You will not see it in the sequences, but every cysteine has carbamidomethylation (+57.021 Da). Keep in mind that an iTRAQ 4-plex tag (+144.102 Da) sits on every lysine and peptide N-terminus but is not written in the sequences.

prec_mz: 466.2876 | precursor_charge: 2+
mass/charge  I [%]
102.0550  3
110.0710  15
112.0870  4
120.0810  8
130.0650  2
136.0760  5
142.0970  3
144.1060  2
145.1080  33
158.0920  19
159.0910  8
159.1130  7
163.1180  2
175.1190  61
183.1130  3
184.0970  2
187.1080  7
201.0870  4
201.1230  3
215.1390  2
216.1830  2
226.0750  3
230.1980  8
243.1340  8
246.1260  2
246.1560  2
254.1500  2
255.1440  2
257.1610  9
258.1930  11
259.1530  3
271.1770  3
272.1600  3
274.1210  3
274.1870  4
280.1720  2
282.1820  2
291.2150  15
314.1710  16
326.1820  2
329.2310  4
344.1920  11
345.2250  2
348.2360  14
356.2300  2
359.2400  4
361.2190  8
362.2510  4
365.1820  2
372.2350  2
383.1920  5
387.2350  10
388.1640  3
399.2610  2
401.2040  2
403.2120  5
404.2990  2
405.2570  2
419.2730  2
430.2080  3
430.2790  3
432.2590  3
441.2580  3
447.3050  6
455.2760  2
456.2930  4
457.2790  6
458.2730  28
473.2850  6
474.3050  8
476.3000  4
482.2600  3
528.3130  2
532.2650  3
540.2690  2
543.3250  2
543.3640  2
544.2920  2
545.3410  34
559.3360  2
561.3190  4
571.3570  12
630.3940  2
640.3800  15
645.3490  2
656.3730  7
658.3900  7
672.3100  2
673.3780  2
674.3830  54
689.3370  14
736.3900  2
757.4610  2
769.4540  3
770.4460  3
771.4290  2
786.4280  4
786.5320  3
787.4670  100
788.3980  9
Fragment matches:
- 102.0550: imm E
- 112.0870: imm R-NH3
- 145.1080: cleaved tag
- 158.0920: y1-NH3
- 159.1130: int SV-CO
- 175.1190: y1
- 183.1130: int LS-H2O
- 187.1080: int SV
- 201.0870: int EA
- 201.1230: int LS
- 230.1980: a1
- 254.1500: int ALS-H2O
- 257.1610: y2-NH3
- 258.1930: b1
- 272.1600: int ALS
- 274.1870: y2
- 314.1710: int EAL
- 344.1920: y3-NH3
- 359.2400: a2
- 361.2190: y3
- 387.2350: b2
- 401.2040: int EALS
- 430.2790: a3
- 456.2930: y4-H2O
- 457.2790: parent-H2O 2+
- 458.2730: b3
- 474.3050: y4
- 528.3130: y5-NH3
- 543.3640: a4
- 545.3410: y5
- 571.3570: b4
- 630.3940: a5
- 640.3800: b5-H2O
- 656.3730: y6-H2O
- 658.3900: b5
- 674.3830: y6
- 757.4610: b6
Interpretation: LEALSVR (prob. 99%)
PTMs: only the fixed ones
Chemical formula: C38[13C]3H74N11[15N]O12
Precursor mass error: -1.5 ppm
Explained intensity: 55%
Neutral mass: 930.561 Da

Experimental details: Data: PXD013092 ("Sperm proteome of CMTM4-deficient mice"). Sampled organism(s): Mus musculus. Sample conditions: material: sperm; itraq mix: Cmtm4 knockout and wild type. Peptides were generated by digestion with trypsin. Instrument | Q Exactive.